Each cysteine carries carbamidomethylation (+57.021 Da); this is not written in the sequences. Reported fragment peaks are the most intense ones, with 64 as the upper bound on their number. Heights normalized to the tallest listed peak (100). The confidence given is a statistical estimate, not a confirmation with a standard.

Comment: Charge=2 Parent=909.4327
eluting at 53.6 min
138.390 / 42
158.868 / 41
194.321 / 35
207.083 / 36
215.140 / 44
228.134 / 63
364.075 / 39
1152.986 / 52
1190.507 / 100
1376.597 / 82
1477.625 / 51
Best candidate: GAVLTWGCEEQNQLGR (prob. 90%)
Elemental formula: C76H120N24O26S | Calculated mass: 1816.8526 Da | Precursor error: -1.0 ppm | Intensity explained: 58% | Bond coverage: 4 of 15 | Protein: RCC1-like domain-containing protein (ASPBRDRAFT_38459, A0A1L9UWJ0) | Species: Aspergillus brasiliensis | Observed mass: 1816.851 Da | Order not shown by the fragments: G1-V3, G7-R16
Peak assignments: y10 at 1190.507, y11 at 1376.597, y12 at 1477.625, b3 at 228.134, LT internal at 215.140

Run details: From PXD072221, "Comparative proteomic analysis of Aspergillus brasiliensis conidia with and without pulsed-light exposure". Organism of origin: Aspergillus brasiliensis CBS 101740. The sample was digested using trypsin. The peptides were measured on Q Exactive HF.